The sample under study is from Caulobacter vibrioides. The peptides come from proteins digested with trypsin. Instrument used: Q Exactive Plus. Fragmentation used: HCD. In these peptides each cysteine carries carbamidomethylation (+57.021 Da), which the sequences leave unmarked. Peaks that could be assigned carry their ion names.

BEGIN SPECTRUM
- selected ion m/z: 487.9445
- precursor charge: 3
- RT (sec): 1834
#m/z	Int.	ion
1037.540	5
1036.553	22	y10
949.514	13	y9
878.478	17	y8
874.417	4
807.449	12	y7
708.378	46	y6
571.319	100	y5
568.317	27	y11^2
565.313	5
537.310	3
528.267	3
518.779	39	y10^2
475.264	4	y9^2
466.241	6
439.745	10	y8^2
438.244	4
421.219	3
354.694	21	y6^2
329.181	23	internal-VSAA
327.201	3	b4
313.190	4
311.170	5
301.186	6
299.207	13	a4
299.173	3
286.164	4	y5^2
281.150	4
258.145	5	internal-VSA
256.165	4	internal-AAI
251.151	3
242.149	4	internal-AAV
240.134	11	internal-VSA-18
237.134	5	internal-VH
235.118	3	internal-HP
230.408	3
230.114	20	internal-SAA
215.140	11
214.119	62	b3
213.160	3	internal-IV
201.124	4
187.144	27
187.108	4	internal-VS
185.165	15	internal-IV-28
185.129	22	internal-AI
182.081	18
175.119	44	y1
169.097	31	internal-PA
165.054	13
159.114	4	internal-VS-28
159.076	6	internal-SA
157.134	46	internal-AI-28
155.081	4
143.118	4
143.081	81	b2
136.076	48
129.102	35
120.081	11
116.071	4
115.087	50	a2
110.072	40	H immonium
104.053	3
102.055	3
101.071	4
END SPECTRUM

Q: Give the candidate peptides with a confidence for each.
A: {"AAAIVSAAVHPALDR": "99%"}